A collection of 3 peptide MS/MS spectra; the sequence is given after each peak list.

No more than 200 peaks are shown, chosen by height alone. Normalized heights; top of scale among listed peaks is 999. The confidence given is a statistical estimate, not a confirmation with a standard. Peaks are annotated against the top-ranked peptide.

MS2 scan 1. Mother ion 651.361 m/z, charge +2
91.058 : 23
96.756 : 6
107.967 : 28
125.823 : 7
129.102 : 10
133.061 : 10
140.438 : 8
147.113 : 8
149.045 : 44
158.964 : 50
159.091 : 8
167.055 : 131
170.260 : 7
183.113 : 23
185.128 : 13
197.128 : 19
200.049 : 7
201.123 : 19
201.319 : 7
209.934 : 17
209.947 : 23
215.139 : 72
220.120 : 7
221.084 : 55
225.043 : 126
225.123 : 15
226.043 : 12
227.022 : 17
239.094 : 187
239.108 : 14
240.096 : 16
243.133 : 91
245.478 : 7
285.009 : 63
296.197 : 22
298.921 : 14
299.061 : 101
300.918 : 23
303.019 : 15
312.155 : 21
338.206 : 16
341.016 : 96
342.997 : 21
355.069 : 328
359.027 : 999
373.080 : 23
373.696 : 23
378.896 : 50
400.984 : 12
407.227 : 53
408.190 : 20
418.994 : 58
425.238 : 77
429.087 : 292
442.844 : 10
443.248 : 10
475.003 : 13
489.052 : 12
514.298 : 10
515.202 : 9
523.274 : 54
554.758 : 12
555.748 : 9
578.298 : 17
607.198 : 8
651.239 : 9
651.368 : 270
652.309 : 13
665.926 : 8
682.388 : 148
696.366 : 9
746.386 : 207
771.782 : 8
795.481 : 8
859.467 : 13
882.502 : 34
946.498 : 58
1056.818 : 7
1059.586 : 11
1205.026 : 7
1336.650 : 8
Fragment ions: 147.113 y1, 408.190 y4, 578.298 y6, 746.386 y8, 373.696 y8^2, 859.467 y9, 946.498 y10, 1059.586 y11, 243.133 b2, 443.248 b4, 129.102 y1-18, 514.298 y6-64, 682.388 y8-64, 882.502 y10-64, 225.123 b2-18, 338.206 b3-18, 425.238 b4-18, 215.139 a2
First choice: ELISIPAGIGGM(ox)K
Probability correct: 0.99
Alternatives: none
Calculated mass: 1300.7061 Da; Bonds covered: 7 of 12; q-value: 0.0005

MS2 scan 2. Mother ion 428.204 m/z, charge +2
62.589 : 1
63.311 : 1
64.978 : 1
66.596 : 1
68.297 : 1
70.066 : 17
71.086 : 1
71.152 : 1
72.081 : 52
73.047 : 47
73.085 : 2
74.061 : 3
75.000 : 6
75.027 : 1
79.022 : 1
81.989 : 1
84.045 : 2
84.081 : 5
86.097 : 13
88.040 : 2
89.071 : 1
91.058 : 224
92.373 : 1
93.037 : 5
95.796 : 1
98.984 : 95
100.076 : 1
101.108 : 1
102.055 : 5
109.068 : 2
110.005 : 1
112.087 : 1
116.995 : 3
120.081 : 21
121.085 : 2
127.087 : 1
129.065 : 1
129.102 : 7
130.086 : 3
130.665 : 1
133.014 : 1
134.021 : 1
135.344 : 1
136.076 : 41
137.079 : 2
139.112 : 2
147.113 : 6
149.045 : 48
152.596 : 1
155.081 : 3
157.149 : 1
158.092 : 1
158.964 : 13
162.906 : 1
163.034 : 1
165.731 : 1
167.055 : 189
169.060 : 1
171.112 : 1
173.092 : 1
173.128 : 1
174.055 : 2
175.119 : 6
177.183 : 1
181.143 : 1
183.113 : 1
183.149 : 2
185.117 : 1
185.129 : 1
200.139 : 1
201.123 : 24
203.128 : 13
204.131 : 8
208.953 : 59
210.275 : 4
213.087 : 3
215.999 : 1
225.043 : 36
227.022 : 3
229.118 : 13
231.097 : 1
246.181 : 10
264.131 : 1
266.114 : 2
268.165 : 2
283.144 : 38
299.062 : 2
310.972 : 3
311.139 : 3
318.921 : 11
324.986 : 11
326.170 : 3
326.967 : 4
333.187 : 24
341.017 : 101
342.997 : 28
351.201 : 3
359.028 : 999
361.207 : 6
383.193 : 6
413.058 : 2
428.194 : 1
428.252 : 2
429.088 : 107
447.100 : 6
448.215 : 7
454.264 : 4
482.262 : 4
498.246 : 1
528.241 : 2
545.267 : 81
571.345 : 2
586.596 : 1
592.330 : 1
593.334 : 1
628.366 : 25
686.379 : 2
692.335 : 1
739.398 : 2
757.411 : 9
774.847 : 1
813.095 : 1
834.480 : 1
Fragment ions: 175.119 y1, 333.187 y3, 448.215 y4, 545.267 y5, 692.335 y6, 311.139 b2, 158.092 y1-17, 528.241 y5-17, 264.131 y5-18^2, 283.144 a2, 70.066 P immonium, 74.061 T immonium, 88.040 D immonium, 112.087 R-17 immonium, 120.081 F immonium, 136.076 Y immonium, 121.085 F immonium isotope, 137.079 Y immonium isotope
First choice: YFPDTGR
Probability correct: 0.90
Alternatives: none
Calculated mass: 854.3923 Da; Bonds covered: 5 of 6; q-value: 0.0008

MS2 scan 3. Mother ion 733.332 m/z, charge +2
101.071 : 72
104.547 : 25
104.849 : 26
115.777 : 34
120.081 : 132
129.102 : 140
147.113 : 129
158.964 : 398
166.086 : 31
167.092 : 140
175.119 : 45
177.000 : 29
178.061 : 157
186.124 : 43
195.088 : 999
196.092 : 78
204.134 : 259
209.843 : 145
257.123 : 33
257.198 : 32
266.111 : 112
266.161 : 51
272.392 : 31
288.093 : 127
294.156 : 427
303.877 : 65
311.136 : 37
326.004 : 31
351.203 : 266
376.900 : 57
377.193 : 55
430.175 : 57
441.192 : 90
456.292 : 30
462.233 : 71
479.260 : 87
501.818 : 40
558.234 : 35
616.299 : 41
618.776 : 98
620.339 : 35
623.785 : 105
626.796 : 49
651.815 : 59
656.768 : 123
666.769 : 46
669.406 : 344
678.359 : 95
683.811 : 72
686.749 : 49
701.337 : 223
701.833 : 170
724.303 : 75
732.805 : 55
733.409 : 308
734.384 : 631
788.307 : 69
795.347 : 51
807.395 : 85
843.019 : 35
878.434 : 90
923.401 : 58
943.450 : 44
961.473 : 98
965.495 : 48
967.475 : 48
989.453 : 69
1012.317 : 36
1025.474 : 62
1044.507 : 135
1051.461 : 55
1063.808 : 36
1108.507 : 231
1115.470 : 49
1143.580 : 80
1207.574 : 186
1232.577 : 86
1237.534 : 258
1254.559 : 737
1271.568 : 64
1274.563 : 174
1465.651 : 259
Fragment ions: 147.113 y1, 204.134 y2, 351.203 y3, 479.260 y4, 678.359 y6, 807.395 y7, 878.434 y8, 1025.474 y9, 1271.568 y11, 195.088 b2, 294.156 b3, 441.192 b4, 788.307 b7, 430.175 b8^2, 1115.470 b10, 558.234 b10^2, 129.102 y1-18, 186.124 y2-18, 462.233 y4-17, 961.473 y9-64, 1108.507 y10-64, 1207.574 y11-64, 1254.559 y11-17, 377.193 b4-64, 724.303 b7-64, 795.347 b8-64, 923.401 b9-64, 1051.461 b10-64, 167.092 a2, 266.161 a3, 701.337 p-64^2, 1465.651 p, 257.123 QQ internal, 101.071 Q immonium, 120.081 F immonium, 196.092 b2 isotope, 701.833 p-64^2 isotope
First choice: GHVM(ox)M(ox)AEAQQFGK
Probability correct: 0.99
Alternatives: none
Calculated mass: 1464.6490 Da; Bonds covered: 11 of 12; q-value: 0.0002

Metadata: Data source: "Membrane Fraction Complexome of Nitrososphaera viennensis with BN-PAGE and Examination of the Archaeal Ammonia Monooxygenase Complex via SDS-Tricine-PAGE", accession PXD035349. Derived from Nitrososphaera viennensis EN76. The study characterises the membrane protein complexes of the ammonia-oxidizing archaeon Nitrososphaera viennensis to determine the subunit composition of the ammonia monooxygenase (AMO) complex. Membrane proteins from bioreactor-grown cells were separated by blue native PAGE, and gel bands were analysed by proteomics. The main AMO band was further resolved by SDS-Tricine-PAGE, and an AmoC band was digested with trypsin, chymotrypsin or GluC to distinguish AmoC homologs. Enzymatic digestion was performed using trypsin. Mass spectrometer used: Q Exactive HF. Fragments with a clear isotope pattern were recalculated as singly charged ions.